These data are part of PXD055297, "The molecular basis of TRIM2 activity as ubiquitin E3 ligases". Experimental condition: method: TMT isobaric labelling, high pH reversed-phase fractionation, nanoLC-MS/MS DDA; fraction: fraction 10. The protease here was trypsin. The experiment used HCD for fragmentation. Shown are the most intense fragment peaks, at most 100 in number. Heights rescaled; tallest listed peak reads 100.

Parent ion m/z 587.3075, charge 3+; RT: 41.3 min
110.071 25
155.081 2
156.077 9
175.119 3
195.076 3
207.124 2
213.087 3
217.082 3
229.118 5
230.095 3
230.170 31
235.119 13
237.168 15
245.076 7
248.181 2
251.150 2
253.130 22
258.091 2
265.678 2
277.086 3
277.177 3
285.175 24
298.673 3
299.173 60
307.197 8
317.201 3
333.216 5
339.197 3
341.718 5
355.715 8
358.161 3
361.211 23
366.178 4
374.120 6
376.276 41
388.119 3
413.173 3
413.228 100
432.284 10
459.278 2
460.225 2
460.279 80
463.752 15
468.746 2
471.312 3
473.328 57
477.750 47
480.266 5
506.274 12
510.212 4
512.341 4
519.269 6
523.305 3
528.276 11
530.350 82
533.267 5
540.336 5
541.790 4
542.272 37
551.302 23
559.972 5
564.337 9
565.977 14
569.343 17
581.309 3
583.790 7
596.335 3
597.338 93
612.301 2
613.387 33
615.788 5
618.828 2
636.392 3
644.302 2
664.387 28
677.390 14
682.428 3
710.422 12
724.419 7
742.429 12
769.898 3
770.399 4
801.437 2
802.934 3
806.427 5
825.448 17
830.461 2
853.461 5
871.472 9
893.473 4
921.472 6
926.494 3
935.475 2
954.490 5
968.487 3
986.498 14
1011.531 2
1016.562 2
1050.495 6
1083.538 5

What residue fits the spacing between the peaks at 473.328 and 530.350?
The spacing comes out at 57.022. That corresponds to glycine (G), residue mass 57.021.

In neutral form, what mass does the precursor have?
A neutral mass of 1758.901 Da follows from (m/z − 1.00728) × 3.

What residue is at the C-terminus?
Residue: lysine (K).

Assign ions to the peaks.
376.276: y1 +K(tmt) | 473.328: y2 +P | 237.168: y2++ | 530.350: y3 +G | 265.678: y3++ | 677.390: y4 +M(ox) | 339.197: y4++ | 806.427: y5 +E | 935.475: y6 +E | 1050.495: y7 +D | 361.211: b1 +(tmt)-M | 460.279: b2 +V | 597.338: b3 +H | 299.173: b3++ | 710.422: b4 +I | 355.715: b4++ | 825.448: b5 +D | 413.228: b5++ | 954.490: b6 +E | 477.750: b6++ | 1083.538: b7 +E | 542.272: b7++ | 615.788: b8++ +M(ox) | 644.302: b9++ +G | 512.341: y3-H2O | 613.387: y4-CH4SO | 307.197: y4-CH4SO++ | 742.429: y5-CH4SO | 871.472: y6-CH4SO | 986.498: y7-CH4SO | 468.746: b6-H2O++ | 533.267: b7-H2O++ | 333.216: a1 | 432.284: a2 | 569.343: a3 | 682.428: a4 | 926.494: a6 | 565.977: precursor-CH4SO+++ | 581.309: precursor-H2O+++ | 155.081: int. GP | 217.082: int. DE-CO | 229.118: int. ID | 245.076: int. DE | 251.150: int. HI | 277.086: int. EM(ox) | 358.161: int. IDE | 366.178: int. HID | 374.120: int. DEE | 110.071: immonium H | 230.170: intact tag

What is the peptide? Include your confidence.
(tmt)-MVHIDEEM(ox)GPK(tmt)
ID confidence: confident

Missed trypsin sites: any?
It has none.

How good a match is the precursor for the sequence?
The m/z calculates to 587.3090, so the error is -2.5 ppm.

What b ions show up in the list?
b1, b2, b3, b4, b5, b6, b7, b8 and b9.